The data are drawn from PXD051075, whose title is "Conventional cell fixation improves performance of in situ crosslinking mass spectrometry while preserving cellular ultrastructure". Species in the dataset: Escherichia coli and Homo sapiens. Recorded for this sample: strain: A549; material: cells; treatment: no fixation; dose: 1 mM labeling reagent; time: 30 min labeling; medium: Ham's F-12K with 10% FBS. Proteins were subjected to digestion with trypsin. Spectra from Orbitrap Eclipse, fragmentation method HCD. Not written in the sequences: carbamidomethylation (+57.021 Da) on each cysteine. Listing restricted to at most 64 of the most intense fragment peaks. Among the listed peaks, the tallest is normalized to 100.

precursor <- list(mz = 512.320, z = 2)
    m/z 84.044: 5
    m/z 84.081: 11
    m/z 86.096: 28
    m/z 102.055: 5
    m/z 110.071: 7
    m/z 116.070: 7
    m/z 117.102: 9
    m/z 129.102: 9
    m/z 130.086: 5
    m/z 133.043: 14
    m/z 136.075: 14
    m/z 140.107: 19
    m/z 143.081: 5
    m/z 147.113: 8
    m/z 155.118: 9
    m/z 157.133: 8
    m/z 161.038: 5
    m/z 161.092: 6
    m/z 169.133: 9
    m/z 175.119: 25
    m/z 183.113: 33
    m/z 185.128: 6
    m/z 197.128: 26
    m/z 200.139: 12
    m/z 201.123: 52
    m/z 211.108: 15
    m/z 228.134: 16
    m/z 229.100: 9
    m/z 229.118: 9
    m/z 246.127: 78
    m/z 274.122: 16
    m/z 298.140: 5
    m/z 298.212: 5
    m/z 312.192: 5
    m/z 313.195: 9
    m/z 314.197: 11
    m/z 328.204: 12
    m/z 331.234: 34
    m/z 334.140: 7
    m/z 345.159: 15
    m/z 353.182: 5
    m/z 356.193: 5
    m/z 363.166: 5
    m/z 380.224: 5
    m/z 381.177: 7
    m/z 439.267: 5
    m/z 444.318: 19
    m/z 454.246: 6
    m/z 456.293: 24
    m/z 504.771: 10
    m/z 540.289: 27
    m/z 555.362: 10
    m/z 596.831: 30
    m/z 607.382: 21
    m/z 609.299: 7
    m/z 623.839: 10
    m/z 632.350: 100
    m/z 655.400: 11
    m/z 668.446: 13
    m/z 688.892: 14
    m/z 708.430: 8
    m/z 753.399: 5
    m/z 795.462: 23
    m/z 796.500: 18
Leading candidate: VQQLVPK[Propionyl]R
Probability correct: 90%
Elemental formula: C46H82N14O12
Monoisotopic mass: 1022.6237 Da
Bond coverage: 5 of 7
Protein match: Alpha-actinin-4 (ACTN4, O43707)
Protein's organism: Homo sapiens
Precursor neutral mass: 1022.625 Da
Stretches of unproven order: V1-Q2, P6-K7
Peak annotations: 175.119 y1 | 456.293 y3 | 555.362 y4 | 668.446 y5 | 796.500 y6 | 228.134 b2 | 356.193 b3 | 439.267 y3-NH3 | 211.108 b2-NH3 | 200.139 a2 | 84.044 imm(Q-NH3) | 86.096 imm(L/I)